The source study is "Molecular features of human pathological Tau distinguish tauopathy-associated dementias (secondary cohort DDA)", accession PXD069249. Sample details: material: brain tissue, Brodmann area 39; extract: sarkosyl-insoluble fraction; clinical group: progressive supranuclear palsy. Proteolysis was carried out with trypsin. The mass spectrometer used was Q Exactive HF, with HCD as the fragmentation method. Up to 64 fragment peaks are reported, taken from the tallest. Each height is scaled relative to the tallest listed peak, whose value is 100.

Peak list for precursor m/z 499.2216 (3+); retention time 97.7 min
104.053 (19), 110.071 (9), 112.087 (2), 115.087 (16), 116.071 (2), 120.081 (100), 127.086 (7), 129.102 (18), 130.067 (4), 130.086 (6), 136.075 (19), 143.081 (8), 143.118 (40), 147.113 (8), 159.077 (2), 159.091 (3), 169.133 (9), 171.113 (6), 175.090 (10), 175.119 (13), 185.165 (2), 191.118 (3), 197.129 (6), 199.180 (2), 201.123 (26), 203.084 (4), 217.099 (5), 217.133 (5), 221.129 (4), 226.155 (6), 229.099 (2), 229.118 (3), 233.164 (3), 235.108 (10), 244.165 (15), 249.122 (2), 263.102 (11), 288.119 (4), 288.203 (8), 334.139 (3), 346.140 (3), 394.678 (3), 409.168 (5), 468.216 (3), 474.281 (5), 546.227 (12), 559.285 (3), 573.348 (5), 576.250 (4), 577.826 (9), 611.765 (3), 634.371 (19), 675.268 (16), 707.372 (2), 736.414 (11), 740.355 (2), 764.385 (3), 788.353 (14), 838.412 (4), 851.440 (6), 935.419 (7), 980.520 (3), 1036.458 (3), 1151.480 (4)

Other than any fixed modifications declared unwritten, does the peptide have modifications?
No, there is none to report.

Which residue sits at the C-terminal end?
Arginine (R)

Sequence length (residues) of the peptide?
Residue count: 13.

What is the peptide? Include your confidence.
AAMADTFLEHMCR
Reliability: high

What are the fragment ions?
175.119 is y1 | 409.168 is y3 | 546.227 is y4 | 675.268 is y5 | 788.353 is y6 | 394.678 is y6++ | 935.419 is y7 | 468.216 is y7++ | 1036.458 is y8 | 1151.480 is y9 | 576.250 is y9++ | 611.765 is y10++ | 143.081 is b2 | 115.087 is a2 | 175.090 is int. AM-CO | 203.084 is int. AM | 221.129 is int. TF-CO | 249.122 is int. TF | 288.119 is int. ADT | 104.053 is imm M | 110.071 is imm H | 112.087 is imm R-NH3 | 120.081 is imm F

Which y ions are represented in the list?
y1, y3, y4, y5, y6, y7, y8, y9 and y10.

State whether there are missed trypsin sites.
None.